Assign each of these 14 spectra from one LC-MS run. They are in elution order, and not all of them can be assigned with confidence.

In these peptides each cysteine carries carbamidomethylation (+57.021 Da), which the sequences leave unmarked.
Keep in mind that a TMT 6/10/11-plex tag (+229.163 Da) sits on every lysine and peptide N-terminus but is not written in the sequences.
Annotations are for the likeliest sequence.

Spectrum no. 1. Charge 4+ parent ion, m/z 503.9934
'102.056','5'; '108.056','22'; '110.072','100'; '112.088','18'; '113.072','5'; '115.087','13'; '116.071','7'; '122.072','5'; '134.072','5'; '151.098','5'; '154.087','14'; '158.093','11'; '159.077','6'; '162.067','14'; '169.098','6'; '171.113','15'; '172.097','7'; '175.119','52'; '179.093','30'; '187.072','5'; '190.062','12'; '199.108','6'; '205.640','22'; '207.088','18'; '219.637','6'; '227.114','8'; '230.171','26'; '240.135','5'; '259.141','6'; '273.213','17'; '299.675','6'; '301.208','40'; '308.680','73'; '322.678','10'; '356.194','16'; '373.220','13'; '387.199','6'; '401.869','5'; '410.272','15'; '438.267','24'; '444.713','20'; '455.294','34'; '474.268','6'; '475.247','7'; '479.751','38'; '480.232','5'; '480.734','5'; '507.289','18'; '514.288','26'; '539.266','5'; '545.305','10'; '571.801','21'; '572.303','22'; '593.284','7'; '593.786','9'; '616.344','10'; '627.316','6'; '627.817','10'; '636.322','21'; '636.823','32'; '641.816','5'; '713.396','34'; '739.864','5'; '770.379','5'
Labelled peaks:
175.119	y1
373.220	y3
474.268	y4
545.305	y5
616.344	y6
713.396	y7
514.288	y10(2+)
571.801	y11(2+)
636.322	y12(2+)
301.208	b1
438.267	b2
219.637	b2(2+)
158.093	y1-NH3
259.141	y2-NH3
356.194	y3-NH3
627.316	y12-H2O(2+)
507.289	b3-H3PO4
322.678	b4-H3PO4(2+)
387.199	b5-H3PO4(2+)
444.713	b6-H3PO4(2+)
480.232	b7-H3PO4(2+)
273.213	a1
410.272	a2
159.077	int. AS
169.098	int. PA
171.113	int. TP-CO
187.072	int. DA
199.108	int. TP
240.135	int. PAA
102.056	immonium E
110.072	immonium H
112.088	immonium R-NH3
230.171	intact tag
480.734	b7-H3PO4(2+) isotope
572.303	y11(2+) isotope
636.823	y12(2+) isotope
Best match: AHS(ph)HEDASRPAATPTR 0.99
Chemical formula: C77[13C]4H131N27[15N]O30P
Intensity explained: 62%
Cleavages seen: 11 of 15
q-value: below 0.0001
Protein's organism: Mus musculus
Observed mass: 2011.944 Da
Residues the ladder does not order: S3-H4, A7-R9, P14-T15

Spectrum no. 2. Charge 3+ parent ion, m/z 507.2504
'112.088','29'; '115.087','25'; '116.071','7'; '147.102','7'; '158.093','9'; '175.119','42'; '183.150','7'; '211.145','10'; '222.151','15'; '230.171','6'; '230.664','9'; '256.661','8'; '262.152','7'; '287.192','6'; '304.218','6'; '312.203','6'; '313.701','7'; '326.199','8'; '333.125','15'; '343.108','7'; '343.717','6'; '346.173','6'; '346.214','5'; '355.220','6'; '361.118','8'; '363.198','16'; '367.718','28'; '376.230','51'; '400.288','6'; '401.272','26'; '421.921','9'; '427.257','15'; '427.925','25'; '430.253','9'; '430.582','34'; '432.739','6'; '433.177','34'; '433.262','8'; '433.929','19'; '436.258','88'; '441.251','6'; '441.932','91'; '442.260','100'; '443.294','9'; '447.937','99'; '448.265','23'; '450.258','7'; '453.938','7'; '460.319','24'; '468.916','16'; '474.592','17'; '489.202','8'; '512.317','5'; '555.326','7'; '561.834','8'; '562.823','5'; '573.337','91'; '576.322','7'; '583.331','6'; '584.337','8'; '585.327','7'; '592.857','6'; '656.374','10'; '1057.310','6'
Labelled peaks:
175.119	y1
262.152	y2
363.198	y3
573.337	y5
287.192	b1
443.294	b2
222.151	b2(2+)
158.093	y1-NH3
346.173	y3-NH3
555.326	y5-H2O
656.374	y6-H3PO4
512.317	b3-H3PO4
256.661	b3-H3PO4(2+)
474.592	prec-H3PO4(3+)
112.088	immonium R-NH3
230.171	intact tag
Best match: GRS(ph)RT(ph)PLTSR 0.99
Chemical formula: C53[13C]4H105N20[15N]O23P2
Intensity explained: 23%
Cleavages seen: 6 of 9
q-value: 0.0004
Protein's organism: Mus musculus
Observed mass: 1518.729 Da
Residues the ladder does not order: S3-T5, P6-L7

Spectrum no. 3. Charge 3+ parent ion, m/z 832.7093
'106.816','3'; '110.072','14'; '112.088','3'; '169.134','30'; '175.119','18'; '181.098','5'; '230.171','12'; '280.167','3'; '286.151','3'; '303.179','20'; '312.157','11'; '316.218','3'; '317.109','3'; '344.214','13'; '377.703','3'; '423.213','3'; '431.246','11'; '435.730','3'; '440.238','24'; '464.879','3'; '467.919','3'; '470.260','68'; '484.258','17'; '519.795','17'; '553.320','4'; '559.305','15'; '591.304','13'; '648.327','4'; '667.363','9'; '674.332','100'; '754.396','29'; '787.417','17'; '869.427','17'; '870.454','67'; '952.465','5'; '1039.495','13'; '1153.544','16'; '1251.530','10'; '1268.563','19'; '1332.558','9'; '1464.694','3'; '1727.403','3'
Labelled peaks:
175.119	y1
303.179	y2
440.238	y3
553.320	y4
667.363	y5
754.396	y6
377.703	y6(2+)
869.427	y7
1332.558	y11
344.214	b1
431.246	b2
559.305	b3
674.332	b4
787.417	b5
286.151	y2-NH3
423.213	y3-NH3
952.465	y8-CH4SO
1039.495	y9-CH4SO
1153.544	y10-CH4SO
1268.563	y11-CH4SO
1464.694	y13-CH4SO
870.454	b6-H3PO4
316.218	a1
312.157	int. PVD
317.109	int. DNS
110.072	immonium H
112.088	immonium R-NH3
230.171	intact tag
Best match: NSQDIT(ph)PVDNSM(ox)DSNIHQR 0.99
Chemical formula: C94[13C]4H160N30[15N]O41PS
Intensity explained: 72%
Cleavages seen: 13 of 18
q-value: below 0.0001
Protein's organism: Mus musculus
Observed mass: 2495.106 Da
Residues the ladder does not order: T6-V8, D9-M12

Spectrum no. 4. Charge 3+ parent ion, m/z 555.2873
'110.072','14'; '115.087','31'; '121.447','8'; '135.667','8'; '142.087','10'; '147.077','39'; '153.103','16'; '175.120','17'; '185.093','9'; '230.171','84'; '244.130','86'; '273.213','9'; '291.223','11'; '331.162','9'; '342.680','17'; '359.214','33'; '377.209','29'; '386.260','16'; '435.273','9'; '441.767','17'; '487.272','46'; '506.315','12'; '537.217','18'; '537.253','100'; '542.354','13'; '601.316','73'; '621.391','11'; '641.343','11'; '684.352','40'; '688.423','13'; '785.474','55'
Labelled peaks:
147.077	y1
244.130	y2
331.162	y3
688.423	y4
785.474	y5
441.767	y6(2+)
359.214	b1
487.272	b2
601.316	b3
684.352	b4-H3PO4
185.093	int. SP
542.354	int. PKS
230.171	intact tag
Best match: EQNT(ph)PPKSPQ 0.99
Chemical formula: C63[13C]8H117N16[15N]2O25P
Intensity explained: 60%
Cleavages seen: 9 of 9
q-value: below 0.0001
Protein's organism: Mus musculus
Observed mass: 1662.840 Da
Residues the ladder does not order: none

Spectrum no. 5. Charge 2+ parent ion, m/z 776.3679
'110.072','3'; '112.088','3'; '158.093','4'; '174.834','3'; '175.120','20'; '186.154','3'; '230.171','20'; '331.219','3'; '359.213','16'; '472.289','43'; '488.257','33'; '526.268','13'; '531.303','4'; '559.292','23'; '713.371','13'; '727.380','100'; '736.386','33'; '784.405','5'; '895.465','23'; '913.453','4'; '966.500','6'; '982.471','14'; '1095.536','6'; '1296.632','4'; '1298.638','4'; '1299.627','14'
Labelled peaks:
175.120	y1
472.289	y4
359.213	b1
488.257	b2
559.292	b3
713.371	b5
784.405	b6
913.453	b7
158.093	y1-NH3
895.465	y9-H3PO4
966.500	y10-H3PO4
1095.536	y11-H3PO4
982.471	b8-H3PO4
331.219	a1
531.303	a3
727.380	prec-H3PO4(2+)
112.088	immonium R-NH3
230.171	intact tag
Best match: EEAPGAES(ph)PSLR 0.99
Chemical formula: C59[13C]4H104N16[15N]O26P
Intensity explained: 81%
Cleavages seen: 8 of 11
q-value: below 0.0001
Protein's organism: Mus musculus
Observed mass: 1550.721 Da
Residues the ladder does not order: P4-G5, P9-L11

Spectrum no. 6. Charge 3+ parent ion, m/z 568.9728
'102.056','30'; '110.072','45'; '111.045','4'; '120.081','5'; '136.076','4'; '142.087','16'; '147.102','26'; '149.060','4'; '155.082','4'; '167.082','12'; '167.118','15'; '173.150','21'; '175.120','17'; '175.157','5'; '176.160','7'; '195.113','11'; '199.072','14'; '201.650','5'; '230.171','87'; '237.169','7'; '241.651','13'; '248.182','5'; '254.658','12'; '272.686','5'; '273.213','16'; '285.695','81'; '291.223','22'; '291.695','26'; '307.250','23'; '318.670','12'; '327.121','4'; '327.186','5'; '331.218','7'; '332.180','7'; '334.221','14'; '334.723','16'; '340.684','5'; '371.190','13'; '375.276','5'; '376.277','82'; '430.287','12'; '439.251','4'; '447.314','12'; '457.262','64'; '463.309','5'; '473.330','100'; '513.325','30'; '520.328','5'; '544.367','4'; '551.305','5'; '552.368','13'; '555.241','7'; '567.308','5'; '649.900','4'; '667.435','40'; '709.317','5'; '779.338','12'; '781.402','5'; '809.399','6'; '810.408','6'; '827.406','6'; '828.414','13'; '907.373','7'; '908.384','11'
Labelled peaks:
376.277	y1
473.330	y2
237.169	y2(2+)
285.695	y3(2+)
667.435	y4
334.221	y4(2+)
555.241	b3
709.317	b5
457.262	b3-H3PO4
827.406	b7-H3PO4
907.373	b7-H2O
102.056	immonium E
230.171	intact tag
Best match: GTS(ph)PGSELPPPK 0.80; else GT(ph)SPGSELPPPK 0.15
The doubt is over which residue is modified.
Protein's organism: Mus musculus
Observed mass: 1703.897 Da

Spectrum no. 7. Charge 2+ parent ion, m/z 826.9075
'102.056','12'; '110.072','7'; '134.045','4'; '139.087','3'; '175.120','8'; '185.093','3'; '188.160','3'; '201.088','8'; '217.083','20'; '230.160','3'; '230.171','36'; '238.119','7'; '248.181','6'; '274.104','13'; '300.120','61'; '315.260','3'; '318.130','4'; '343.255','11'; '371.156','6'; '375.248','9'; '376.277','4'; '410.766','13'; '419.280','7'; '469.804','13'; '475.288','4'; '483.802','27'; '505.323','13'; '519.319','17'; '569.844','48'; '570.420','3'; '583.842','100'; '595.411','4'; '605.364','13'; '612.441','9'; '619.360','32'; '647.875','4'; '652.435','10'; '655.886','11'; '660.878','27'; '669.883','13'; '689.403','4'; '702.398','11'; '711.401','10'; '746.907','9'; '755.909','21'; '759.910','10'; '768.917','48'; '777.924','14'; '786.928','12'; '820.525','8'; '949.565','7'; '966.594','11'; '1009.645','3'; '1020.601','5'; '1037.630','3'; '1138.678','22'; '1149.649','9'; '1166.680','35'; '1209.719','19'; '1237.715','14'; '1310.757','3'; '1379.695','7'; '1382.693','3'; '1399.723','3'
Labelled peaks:
134.045	y1
343.255	b1
612.441	b3
419.280	b6(2+)
966.594	b7
483.802	b7(2+)
1037.630	b8
519.319	b8(2+)
1166.680	b9
583.842	b9(2+)
1237.715	b10
619.360	b10(2+)
669.883	b11(2+)
217.083	y2-H3PO4
318.130	y3-H3PO4
595.411	b3-NH3
652.435	b4-NH3
820.525	b6-NH3
410.766	b6-NH3(2+)
949.565	b7-NH3
475.288	b7-NH3(2+)
1020.601	b8-NH3
1149.649	b9-NH3
660.878	b11-H2O(2+)
711.401	b12-H3PO4(2+)
315.260	a1
1138.678	a9
1209.719	a10
777.924	prec-H3PO4(2+)
201.088	int. AE
102.056	immonium E
230.171	intact tag
Best match: LIRGPAEAEATT(ph)D 0.80; else LIRGPAEAEAT(ph)TD 0.15
The doubt is over which residue is modified.
Protein's organism: Mus musculus
Observed mass: 1651.800 Da

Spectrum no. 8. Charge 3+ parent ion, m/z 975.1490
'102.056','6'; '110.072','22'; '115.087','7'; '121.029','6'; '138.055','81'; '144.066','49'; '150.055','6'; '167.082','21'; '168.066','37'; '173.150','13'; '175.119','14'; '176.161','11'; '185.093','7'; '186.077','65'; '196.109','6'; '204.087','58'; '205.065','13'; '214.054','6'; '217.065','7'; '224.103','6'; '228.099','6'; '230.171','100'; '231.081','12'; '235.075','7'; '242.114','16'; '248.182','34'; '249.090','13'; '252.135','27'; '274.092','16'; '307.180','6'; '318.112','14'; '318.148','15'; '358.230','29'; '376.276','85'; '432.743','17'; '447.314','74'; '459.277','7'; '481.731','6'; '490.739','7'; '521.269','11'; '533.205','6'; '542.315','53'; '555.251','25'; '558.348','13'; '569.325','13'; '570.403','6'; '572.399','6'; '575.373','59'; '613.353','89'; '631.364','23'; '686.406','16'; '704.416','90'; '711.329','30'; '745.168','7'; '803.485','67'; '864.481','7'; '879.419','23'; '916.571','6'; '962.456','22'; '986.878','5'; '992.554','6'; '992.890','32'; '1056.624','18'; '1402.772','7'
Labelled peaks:
376.276	y1
447.314	y2
575.373	y3
704.416	y4
803.485	y5
916.571	y6
358.230	b1
459.277	b2
711.329	b4
879.419	b6
558.348	y3-NH3
686.406	y4-H2O
1056.624	y8-CH4SO
1402.772	y12-CH4SO
542.315	b3-H3PO4
613.353	b4-H3PO4
962.456	b7-H2O
205.065	int. M(ox)G
217.065	int. M(ox)S-H2O
231.081	int. TM(ox)-H2O
235.075	int. M(ox)S
249.090	int. TM(ox)
318.148	int. M(ox)GL
102.056	immonium E
230.171	intact tag
Best match: QTT(ph)APATM(ox)STAASGTTM(ox)GLVEQAK 0.85; else QT(ph)TAPATM(ox)STAASGTTM(ox)GLVEQAK 0.05
The doubt is over which residue is modified.
Chemical formula: C112[13C]8H206N29[15N]2O46PS2
Intensity explained: 55%
Cleavages seen: 10 of 23
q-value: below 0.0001
Protein's organism: Mus musculus
Observed mass: 2922.425 Da
Residues the ladder does not order: T3-A4, P5-A6, T7-G18

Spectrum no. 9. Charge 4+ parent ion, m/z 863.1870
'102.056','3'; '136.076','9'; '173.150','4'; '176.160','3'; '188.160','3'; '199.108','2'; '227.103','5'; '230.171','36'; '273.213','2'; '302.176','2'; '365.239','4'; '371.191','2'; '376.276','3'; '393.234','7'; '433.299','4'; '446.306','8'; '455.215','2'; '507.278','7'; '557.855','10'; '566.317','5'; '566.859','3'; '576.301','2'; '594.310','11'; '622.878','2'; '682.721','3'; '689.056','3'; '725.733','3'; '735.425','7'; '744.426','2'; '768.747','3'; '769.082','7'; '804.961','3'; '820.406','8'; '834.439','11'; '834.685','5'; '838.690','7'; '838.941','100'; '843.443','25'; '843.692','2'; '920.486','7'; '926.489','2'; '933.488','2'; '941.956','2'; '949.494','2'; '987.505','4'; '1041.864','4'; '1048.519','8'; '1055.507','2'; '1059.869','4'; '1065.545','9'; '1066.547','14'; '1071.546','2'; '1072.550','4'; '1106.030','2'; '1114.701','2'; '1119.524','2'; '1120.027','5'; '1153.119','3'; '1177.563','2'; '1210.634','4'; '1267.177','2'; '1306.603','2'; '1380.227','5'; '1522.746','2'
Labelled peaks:
376.276	y1
433.299	y2
446.306	y4(2+)
393.234	b1
507.278	b2
594.310	b3
820.406	b5
933.488	b6
1048.519	b7
1177.563	b8
1306.603	b9
941.956	b14(2+)
1119.524	b17(2+)
1114.701	y7-H3PO4
557.855	y7-H3PO4(2+)
735.425	y10-H3PO4(2+)
576.301	b3-H2O
365.239	a1
566.317	a3
838.690	prec-H3PO4(4+)
455.215	int. PELD
102.056	immonium E
136.076	immonium Y
230.171	intact tag
1120.027	b17(2+) isotope
Best match: YNSPELDEEGYSIRPEEPGS(ph)TKGK 0.90; else YNSPELDEEGYSIRPEEPGST(ph)KGK 0.05
The doubt is over which residue is modified.
Chemical formula: C139[13C]12H237N33[15N]3O53P
Intensity explained: 37%
Cleavages seen: 13 of 23
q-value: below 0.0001
Protein's organism: Mus musculus
Observed mass: 3448.719 Da
Residues the ladder does not order: P4-E5, G10-R14, P15-E17, P18-S20, T21-K22

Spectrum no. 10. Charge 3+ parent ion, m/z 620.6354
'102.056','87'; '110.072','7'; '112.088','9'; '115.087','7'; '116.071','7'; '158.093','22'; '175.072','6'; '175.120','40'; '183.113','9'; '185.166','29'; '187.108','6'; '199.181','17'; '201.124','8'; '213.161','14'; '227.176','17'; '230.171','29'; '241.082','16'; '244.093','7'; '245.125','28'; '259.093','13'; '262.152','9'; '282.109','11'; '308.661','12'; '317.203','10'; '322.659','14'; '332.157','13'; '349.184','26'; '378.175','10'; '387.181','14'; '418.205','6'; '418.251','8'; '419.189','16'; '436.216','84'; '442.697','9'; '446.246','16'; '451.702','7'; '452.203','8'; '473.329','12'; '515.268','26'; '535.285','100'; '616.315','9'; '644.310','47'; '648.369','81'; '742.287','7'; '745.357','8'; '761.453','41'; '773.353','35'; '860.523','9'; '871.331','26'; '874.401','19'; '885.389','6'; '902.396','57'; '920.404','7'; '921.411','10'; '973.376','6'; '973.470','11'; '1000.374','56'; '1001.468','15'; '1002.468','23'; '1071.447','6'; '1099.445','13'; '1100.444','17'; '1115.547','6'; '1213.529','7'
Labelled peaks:
175.120	y1
262.152	y2
349.184	y3
436.216	y4
535.285	y5
648.369	y6
761.453	y7
860.523	y8
317.203	b1
446.246	b2
742.287	b4
871.331	b5
1000.374	b6
1099.445	b7
158.093	y1-NH3
245.125	y2-NH3
332.157	y3-NH3
418.205	y4-H2O
419.189	y4-NH3
515.268	b3-H3PO4
644.310	b4-H3PO4
773.353	b5-H3PO4
902.396	b6-H3PO4
1001.468	b7-H3PO4
418.251	a2
1071.447	a7
175.072	int. SS
185.166	int. VL-CO
187.108	int. VS
199.181	int. LL-CO
213.161	int. VL
227.176	int. LL
241.082	int. EE-H2O
259.093	int. EE
102.056	immonium E
112.088	immonium R-NH3
230.171	intact tag
1100.444	b7 isotope
Best match: SES(ph)EEEVLLVSSSR 0.99
Chemical formula: C71[13C]4H128N18[15N]O33P
Intensity explained: 81%
Cleavages seen: 12 of 13
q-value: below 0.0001
Protein's organism: Mus musculus
Observed mass: 1858.884 Da
Residues the ladder does not order: S3-E4

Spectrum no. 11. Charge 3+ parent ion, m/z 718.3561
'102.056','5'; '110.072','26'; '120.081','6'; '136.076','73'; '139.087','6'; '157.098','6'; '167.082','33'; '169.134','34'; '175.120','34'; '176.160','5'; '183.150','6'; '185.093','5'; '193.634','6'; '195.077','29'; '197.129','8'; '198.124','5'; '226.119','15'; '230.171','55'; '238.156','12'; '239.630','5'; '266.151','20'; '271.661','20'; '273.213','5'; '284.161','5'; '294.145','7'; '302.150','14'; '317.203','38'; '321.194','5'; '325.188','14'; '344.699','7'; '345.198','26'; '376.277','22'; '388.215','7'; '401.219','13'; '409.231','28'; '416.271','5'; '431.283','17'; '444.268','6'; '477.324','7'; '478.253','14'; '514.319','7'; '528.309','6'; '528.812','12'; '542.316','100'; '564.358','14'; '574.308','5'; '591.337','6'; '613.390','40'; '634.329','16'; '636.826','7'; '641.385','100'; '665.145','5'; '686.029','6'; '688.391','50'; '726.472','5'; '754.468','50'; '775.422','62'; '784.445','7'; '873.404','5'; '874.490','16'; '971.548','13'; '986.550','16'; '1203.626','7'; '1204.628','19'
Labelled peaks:
175.120	y1
409.231	y3
873.404	y7
317.203	b1
542.316	b3
641.385	b4
754.468	b5
478.253	y4-H3PO4
239.630	y4-H3PO4(2+)
591.337	y5-H3PO4
688.391	y6-H3PO4
344.699	y6-H3PO4(2+)
775.422	y7-H3PO4
388.215	y7-H3PO4(2+)
874.490	y8-H3PO4
971.548	y9-H3PO4
986.550	b7-H3PO4
514.319	a3
613.390	a4
726.472	a5
157.098	int. SP-CO
167.082	int. SP-H2O
169.134	int. PV-CO
185.093	int. SP
197.129	int. PV
198.124	int. PQ-CO
226.119	int. PQ
266.151	int. PVS-H2O
284.161	int. PVS
325.188	int. PQV
110.072	immonium H
136.076	immonium Y
230.171	intact tag
Best match: SPQVLYS(ph)PVSPLS(ph)PHR 0.99
Chemical formula: C88[13C]4H148N23[15N]O31P2
Intensity explained: 73%
Cleavages seen: 7 of 15
Protein's organism: Mus musculus
Observed mass: 2152.046 Da
Residues the ladder does not order: P2-Q3, Y6-V9, S10-S13, P14-H15

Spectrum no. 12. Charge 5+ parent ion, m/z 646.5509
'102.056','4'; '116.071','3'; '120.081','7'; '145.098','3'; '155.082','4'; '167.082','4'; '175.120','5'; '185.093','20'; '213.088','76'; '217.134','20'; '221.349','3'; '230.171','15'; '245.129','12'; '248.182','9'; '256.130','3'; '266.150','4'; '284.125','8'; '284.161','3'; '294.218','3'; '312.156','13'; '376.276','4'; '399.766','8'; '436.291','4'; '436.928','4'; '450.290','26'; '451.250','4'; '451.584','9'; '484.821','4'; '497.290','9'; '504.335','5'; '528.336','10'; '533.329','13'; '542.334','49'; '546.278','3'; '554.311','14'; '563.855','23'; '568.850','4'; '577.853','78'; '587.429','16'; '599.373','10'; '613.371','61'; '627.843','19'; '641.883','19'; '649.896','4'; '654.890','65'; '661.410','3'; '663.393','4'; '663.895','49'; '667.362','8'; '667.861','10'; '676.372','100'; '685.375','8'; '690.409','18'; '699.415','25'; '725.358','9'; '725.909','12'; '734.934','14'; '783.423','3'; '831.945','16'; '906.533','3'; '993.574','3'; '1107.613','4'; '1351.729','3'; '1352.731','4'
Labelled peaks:
175.120	y1
546.278	y7(2+)
725.358	y10(2+)
587.429	b1
294.218	b1(2+)
399.766	b3(2+)
450.290	b4(2+)
542.334	b6(2+)
577.853	b7(2+)
613.371	b8(2+)
663.895	b9(2+)
699.415	b10(2+)
734.934	b11(2+)
906.533	y6-H3PO4
993.574	y7-H3PO4
497.290	y7-H3PO4(2+)
1107.613	y8-H3PO4
554.311	y8-H3PO4(2+)
627.843	y9-H3PO4(2+)
1351.729	y10-H3PO4
676.372	y10-H3PO4(2+)
725.909	y11-H3PO4(2+)
783.423	y12-H3PO4(2+)
831.945	y13-H3PO4(2+)
533.329	b6-H2O(2+)
568.850	b7-H2O(2+)
654.890	b9-H2O(2+)
690.409	b10-H2O(2+)
167.082	int. PS-H2O
185.093	int. PS
213.088	int. PD
217.134	int. PF-CO
245.129	int. PF
256.130	int. PSA
284.125	int. APD
312.156	int. PDV
120.081	immonium F
230.171	intact tag
1352.731	y10-H3PO4 isotope
Best match: KPNTPSAATAAPDVPFNSTGS(ph)FKR 0.45; else KPNTPSAATAAPDVPFNST(ph)GSFKR 0.35; else KPNTPSAATAAPDVPFNS(ph)TGSFKR 0.20
The doubt is over which residue is modified.
Protein's organism: Mus musculus
Observed mass: 3227.718 Da

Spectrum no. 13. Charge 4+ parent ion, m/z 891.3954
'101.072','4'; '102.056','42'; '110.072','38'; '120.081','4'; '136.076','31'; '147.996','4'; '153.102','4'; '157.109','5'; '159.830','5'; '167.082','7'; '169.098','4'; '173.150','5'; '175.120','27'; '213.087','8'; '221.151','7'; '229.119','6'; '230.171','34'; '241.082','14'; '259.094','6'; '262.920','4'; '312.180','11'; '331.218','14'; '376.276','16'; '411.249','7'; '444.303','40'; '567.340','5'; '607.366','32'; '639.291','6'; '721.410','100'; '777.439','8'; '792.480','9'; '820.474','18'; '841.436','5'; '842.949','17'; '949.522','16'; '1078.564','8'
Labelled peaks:
175.120	y1
312.180	y2
411.249	y3
841.436	y7
331.218	b1
444.303	b2
607.366	b3
721.410	b4
820.474	b5
949.522	b6
1078.564	b7
157.109	y1-H2O
777.439	y7-CH4SO
792.480	a5
229.119	int. VE
241.082	int. EE-H2O
259.094	int. EE
102.056	immonium E
110.072	immonium H
120.081	immonium F
136.076	immonium Y
230.171	intact tag
Best match: TLYNVEEEDNTPSTHFS(ph)PPSS(ph)PSM(ox)VVHR 0.20; else TLYNVEEEDNT(ph)PSTHFSPPSS(ph)PSM(ox)VVHR 0.15; else TLYNVEEEDNT(ph)PSTHFS(ph)PPSSPSM(ox)VVHR 0.10; else TLYNVEEEDNTPS(ph)THFSPPSS(ph)PSM(ox)VVHR 0.05
The doubt is over which residue is modified.
Observed mass: 3561.552 Da

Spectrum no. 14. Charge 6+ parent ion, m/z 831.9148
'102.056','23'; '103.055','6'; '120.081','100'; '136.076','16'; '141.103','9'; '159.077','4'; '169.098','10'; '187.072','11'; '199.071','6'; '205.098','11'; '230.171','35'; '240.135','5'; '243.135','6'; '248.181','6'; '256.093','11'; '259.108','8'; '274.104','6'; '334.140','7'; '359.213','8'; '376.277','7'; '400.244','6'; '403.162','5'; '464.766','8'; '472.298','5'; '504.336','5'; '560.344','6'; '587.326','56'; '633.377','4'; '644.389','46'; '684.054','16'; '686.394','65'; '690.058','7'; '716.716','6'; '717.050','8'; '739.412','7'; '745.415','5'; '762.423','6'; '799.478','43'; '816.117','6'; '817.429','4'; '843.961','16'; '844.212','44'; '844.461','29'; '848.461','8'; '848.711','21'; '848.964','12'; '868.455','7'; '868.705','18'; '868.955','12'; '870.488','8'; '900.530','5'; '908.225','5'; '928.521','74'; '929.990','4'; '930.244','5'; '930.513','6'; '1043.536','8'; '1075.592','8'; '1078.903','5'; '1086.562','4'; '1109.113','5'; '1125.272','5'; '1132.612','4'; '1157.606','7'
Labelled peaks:
376.277	y1
504.336	y2
633.377	y3
762.423	y4
560.344	y5(2+)
644.389	y7(2+)
716.716	y15(3+)
359.213	b1
472.298	b2
587.326	b3
686.394	b4
799.478	b5
928.521	b6
1075.592	b7
1132.612	b8
870.488	y12-H3PO4(2+)
1157.606	y17-H3PO4(2+)
900.530	a6
141.103	int. AP-CO
159.077	int. SA
169.098	int. AP
187.072	int. GE
205.098	int. FG
240.135	int. APA
243.135	int. LE
256.093	int. GES-H2O
274.104	int. GES
334.140	int. EFG
102.056	immonium E
120.081	immonium F
230.171	intact tag
717.050	y15(3+) isotope
Best match: EIDVLEFGESAPAASKENSAAPS(ph)PGRPQSAS(ph)PAKEEQK 0.45; else EIDVLEFGESAPAASKENSAAPS(ph)PGRPQS(ph)ASPAKEEQK 0.10; else EIDVLEFGES(ph)APAASKENSAAPSPGRPQSAS(ph)PAKEEQK 0.10
The doubt is over which residue is modified.
Observed mass: 4985.445 Da

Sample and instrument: Origin (species): Mus musculus. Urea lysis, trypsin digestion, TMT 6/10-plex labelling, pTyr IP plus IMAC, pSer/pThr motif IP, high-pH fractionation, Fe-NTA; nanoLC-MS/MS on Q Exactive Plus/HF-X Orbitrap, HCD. Experimental condition: method: TMT labelled, phosphopeptide enrichment, LC-MS/MS. Enzymatic digestion was performed using trypsin. Frag. method: HCD.